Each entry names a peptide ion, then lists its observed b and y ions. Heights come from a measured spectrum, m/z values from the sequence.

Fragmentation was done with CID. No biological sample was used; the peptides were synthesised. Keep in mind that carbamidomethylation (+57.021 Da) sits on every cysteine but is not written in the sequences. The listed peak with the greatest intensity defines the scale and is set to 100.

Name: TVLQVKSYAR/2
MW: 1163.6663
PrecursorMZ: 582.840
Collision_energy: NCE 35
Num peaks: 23
175.119 2 y1
201.123 10 b2
246.156 2 y2
312.677 1 y5^2+
314.207 3 b3
335.218 1 b6^2+
362.211 1 y6^2+
409.219 6 y3
426.240 8 y7^2+
442.266 5 b4
460.266 1 b8^2+
482.782 100 y8^2+
496.251 30 y4
541.334 8 b5
624.346 40 y5
669.429 1 b6
723.415 33 y6
756.461 3 b7
851.473 22 y7
919.525 2 b8
964.557 20 y8
990.562 2 b9
1063.626 1 y9

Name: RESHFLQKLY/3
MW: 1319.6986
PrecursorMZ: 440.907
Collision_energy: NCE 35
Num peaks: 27
182.081 38 y1
187.095 1 b3^2+
212.134 1 y3^2+
255.625 36 b4^2+
276.163 1 y4^2+
286.151 13 b2
295.165 16 y2
329.159 67 b5^2+
332.705 3 y5^2+
373.183 8 b3
385.701 23 b6^2+
406.239 27 y6^2+
423.260 19 y3
449.730 20 b7^2+
510.242 100 b4
513.778 38 b8^2+
518.285 14 y8^2+
551.319 33 y4
570.320 73 b9^2+
657.310 12 b5
664.403 34 y5
770.394 10 b6
811.471 11 y6
898.453 8 b7
948.530 1 y7
1026.548 1 b8
1035.562 1 y8

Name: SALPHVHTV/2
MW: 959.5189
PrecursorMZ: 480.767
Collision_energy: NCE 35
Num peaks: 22
159.076 8 b2
219.134 7 y2
228.134 2 y4^2+
272.160 18 b3
296.664 8 y5^2+
303.174 1 b6^2+
345.190 51 y6^2+
356.193 6 y3
369.213 1 b4
371.703 2 b7^2+
401.732 39 y7^2+
422.227 21 b8^2+
437.251 4 y8^2+
455.261 4 y4
506.272 4 b5
592.320 4 y5
605.341 5 b6
689.373 100 y6
742.399 10 b7
802.457 6 y7
843.447 1 b8
873.494 1 y8

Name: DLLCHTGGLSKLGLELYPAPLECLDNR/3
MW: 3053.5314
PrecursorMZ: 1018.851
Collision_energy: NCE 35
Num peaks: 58
289.162 1 y2
342.202 1 b3
399.184 1 b7^2+
404.189 1 y3
460.219 1 y7^2+
502.233 1 b4
508.745 3 y8^2+
517.273 1 y4
527.753 1 b10^2+
544.264 1 y9^2+
592.790 6 y10^2+
639.292 3 b5
648.342 1 b12^2+
674.322 4 y11^2+
676.853 1 b13^2+
677.304 4 y5
730.864 1 y12^2+
733.395 2 b14^2+
740.340 5 b6
795.385 1 y13^2+
797.917 7 b15^2+
806.346 2 y6
851.927 1 y14^2+
854.459 21 b16^2+
880.438 2 y15^2+
919.430 1 y7
935.990 79 b17^2+
936.980 12 y16^2+
967.467 14 b9
984.517 5 b18^2+
1044.543 1 y18^2+
1054.499 7 b10
1068.562 1 b20^2+
1087.520 5 y9
1101.085 1 y19^2+
1125.104 1 b21^2+
1129.596 1 y20^2+
1182.594 3 b11
1184.573 100 y10
1189.625 3 b22^2+
1269.640 1 b23^2+
1295.678 1 b12
1326.182 2 b24^2+
1347.636 16 y11
1352.699 1 b13
1357.175 2 y24^2+
1413.718 1 y25^2+
1440.717 1 b26^2+
1460.720 5 y12
1465.783 1 b14
1470.260 1 y26^2+
1589.763 2 y13
1594.826 1 b15
1702.847 1 y14
1707.910 2 b16
1759.868 1 y15
1870.973 4 b17
1872.952 1 y16

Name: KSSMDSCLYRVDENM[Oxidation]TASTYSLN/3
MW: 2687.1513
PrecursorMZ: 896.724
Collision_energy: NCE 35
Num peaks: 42
275.121 1 b5^2+
333.177 6 y3
434.207 1 b4
455.194 1 b8^2+
496.240 6 y4
549.234 2 b5
597.288 5 y5
614.776 5 b10^2+
636.266 1 b6
664.310 10 b11^2+
684.320 15 y6
721.824 12 b12^2+
755.357 7 y7
786.345 12 b13^2+
796.296 6 b7
843.367 11 b14^2+
856.405 12 y8
890.396 2 y15^2+
909.380 3 b8
916.884 18 b15^2+
967.408 15 b16^2+
1002.927 100 b17^2+
1003.440 100 y9
1046.443 43 b18^2+
1070.470 8 y18^2+
1072.444 2 b9
1096.966 47 b19^2+
1117.483 3 y10
1127.983 3 y19^2+
1193.503 1 y20^2+
1222.014 90 b21^2+
1228.545 1 b10
1246.526 2 y11
1278.556 87 b22^2+
1280.535 19 y22^2+
1327.613 1 b11
1361.553 2 y12
1442.640 1 b12
1460.621 2 y13
1571.683 1 b13
1616.722 1 y14
1779.785 1 y15

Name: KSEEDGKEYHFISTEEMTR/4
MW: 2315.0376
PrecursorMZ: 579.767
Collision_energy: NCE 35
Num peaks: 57
173.092 1 b3^2+
175.119 5 y1
204.107 2 y3^2+
216.134 3 b2
276.167 10 y2
295.127 1 b5^2+
301.807 2 b8^3+
333.150 4 y5^2+
345.177 4 b3
356.161 5 b9^3+
383.674 9 y6^2+
401.847 13 b10^3+
407.207 29 y3
427.190 7 y7^2+
450.870 46 b11^3+
452.206 14 b8^2+
474.219 23 b4
483.732 10 y8^2+
488.565 50 b12^3+
517.576 15 b13^3+
533.738 15 b9^2+
536.250 92 y4
551.258 48 b14^3+
557.266 17 y9^2+
557.600 34 y13^3+
589.246 47 b5
594.272 18 b15^3+
602.267 67 b10^2+
614.949 20 y15^3+
625.795 12 y10^2+
637.286 16 b16^3+
646.268 14 b6
665.292 34 y5
675.802 36 b11^2+
700.977 7 y17^3+
707.327 14 y11^2+
714.649 6 b18^3+
729.988 49 y18^3+
732.344 29 b12^2+
766.340 26 y6
771.848 18 y12^2+
774.363 5 b7
775.860 14 b13^2+
826.384 13 b14^2+
853.372 100 y7
864.406 3 y14^2+
890.905 13 b15^2+
903.405 1 b8
955.426 10 b16^2+
966.456 17 y8
986.441 2 y16^2+
1020.946 1 b17^2+
1071.470 1 b18^2+
1094.479 1 y18^2+
1113.525 4 y9
1203.528 1 b10
1250.583 1 y10